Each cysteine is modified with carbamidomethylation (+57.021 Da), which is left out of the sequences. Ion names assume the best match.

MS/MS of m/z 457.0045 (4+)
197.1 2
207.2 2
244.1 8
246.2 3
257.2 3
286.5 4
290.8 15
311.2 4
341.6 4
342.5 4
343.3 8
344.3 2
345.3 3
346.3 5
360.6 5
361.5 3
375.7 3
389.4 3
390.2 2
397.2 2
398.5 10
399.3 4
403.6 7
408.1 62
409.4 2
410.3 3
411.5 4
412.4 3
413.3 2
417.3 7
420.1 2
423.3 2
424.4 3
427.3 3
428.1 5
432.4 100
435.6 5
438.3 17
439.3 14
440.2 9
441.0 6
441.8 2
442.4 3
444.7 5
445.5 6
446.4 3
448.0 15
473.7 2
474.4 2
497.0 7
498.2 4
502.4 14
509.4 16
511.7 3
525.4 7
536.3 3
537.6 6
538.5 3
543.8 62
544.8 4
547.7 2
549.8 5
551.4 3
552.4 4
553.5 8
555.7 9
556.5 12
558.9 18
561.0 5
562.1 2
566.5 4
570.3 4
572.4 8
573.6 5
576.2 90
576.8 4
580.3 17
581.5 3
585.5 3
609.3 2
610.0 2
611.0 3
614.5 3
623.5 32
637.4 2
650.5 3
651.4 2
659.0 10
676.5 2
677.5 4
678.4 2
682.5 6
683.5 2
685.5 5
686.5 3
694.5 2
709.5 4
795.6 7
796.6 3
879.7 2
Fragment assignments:
197.1	b(2)
290.8	y(5)^2+
438.3	y(3)
502.4	b(9)^2+
509.4	y(4)
543.8	y(14)^3+
558.9	b(10)^2+
576.2	y(15)^3+
580.3	y(5)
581.5	y(5) iso1
623.5	b(11)^2+
659.0	b(12)^2+
709.5	y(6)
Likeliest peptide: VPHRDDLIGLEAAYKK, 99%
Modifications: none | Molecular formula: C82H133N23O24 | Mass error: -0.3 ppm | Share of listed intensity explained: 36% | Backbone bonds with an ion: 7 of 15 | From protein: UDP-N-acetylmuramoyl-L-alanyl-D-glutamate--L-lysine ligase (murE, P65479) | Taxon: Staphylococcus aureus | Neutral mass: 1823.989 Da | Order not shown by the fragments: H3-G9, Y14-K16

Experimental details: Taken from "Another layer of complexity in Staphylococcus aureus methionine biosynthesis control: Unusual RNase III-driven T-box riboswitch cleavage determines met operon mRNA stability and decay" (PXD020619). The biological source of the sample is Staphylococcus aureus subsp. aureus str. Newman. Enzyme: trypsin. Fragmentation was done with CID. Low-resolution MS/MS; allow 0.5 m/z on fragment masses.